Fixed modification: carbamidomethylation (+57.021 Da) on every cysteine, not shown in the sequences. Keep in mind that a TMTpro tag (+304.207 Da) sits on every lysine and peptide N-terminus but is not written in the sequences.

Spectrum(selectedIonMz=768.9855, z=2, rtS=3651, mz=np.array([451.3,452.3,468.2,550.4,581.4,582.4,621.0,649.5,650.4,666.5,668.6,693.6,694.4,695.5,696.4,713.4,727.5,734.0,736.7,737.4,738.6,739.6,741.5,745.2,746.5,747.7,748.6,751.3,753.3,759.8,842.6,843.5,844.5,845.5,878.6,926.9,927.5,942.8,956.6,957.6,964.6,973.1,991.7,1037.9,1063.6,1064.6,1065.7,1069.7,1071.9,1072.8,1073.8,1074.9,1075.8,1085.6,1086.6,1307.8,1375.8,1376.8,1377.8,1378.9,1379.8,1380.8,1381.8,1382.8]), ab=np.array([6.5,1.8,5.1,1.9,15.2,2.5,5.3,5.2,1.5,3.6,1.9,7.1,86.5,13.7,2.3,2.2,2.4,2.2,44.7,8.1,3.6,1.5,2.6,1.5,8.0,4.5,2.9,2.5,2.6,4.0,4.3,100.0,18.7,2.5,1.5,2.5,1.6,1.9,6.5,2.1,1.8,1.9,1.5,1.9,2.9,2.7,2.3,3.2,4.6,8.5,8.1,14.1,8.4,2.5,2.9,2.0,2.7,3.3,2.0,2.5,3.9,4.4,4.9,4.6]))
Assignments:
y1 451.3
y1+i 452.3
b1 468.2
b2 581.4
b2+i 582.4
y3 649.5
y3+i 650.4
a3 666.5
b3 694.4
b3+i 695.5
y4 746.5
y4+i 747.7
y5 843.5
y5+i 844.5
y6 956.6
y7 1069.7
b7 1086.6
Hits: {"YLIPPPTK": "99%"}
Mods: only the fixed ones
Chemical formula: C62[13C]14H123N11[15N]4O17
Calculated mass: 1535.9572 Da
Mass error: -0.5 ppm
Intensity explained: 58%
Bonds covered: 6 of 7
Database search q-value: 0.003
Protein's organism: Homo sapiens
Observed mass: 1535.956 Da
Termini: one end was not made by the enzyme

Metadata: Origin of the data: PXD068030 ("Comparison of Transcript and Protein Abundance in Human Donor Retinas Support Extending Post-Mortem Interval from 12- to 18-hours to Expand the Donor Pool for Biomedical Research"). Species sampled: Homo sapiens. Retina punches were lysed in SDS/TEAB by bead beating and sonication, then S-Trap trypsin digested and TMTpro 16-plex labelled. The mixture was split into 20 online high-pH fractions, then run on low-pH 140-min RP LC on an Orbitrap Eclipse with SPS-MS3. Recorded for this sample: material: retina (macular punch inferior to fovea); mixed in multiplex: post-mortem interval 12 h and 18 h, 7 donors; fraction: high pH fraction 33% acetonitrile. The proteins underwent trypsin digestion. Acquisition details: instrument Orbitrap Eclipse, fragmentation CID. Low-resolution MS/MS; allow 0.5 m/z on fragment masses.